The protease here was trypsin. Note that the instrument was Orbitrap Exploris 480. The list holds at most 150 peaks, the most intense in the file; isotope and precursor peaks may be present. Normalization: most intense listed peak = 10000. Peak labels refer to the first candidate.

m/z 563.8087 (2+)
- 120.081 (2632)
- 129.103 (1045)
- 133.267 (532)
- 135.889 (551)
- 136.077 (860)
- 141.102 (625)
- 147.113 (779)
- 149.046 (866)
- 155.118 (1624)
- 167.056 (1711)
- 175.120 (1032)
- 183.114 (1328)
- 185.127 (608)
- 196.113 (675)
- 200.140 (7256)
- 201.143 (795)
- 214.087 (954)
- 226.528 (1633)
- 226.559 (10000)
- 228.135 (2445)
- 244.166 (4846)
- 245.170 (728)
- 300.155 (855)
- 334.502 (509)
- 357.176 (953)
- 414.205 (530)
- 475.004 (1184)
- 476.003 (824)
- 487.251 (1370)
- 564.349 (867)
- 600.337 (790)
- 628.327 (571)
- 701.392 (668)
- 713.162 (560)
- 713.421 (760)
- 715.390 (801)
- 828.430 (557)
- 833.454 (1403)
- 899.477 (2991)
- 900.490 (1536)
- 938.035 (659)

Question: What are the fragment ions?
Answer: 129.10 y1-18 | 147.11 y1 | 200.14 a2 | 201.14 a2 13C | 228.14 b2 | 244.17 y2 | 245.17 y2 13C | 300.16 internal-IAD | 357.18 internal-IGAD | 414.21 b4 | 487.25 y5 | 600.34 y6 | 713.42 y7 | 899.48 y9

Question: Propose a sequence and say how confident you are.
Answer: NIADLIGADPK (0.99)

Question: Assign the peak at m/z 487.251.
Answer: Peak m/z 487.251 -> y5: the last 5 residues (GADPK), charge 1+.

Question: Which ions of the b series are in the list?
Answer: b2 and b4.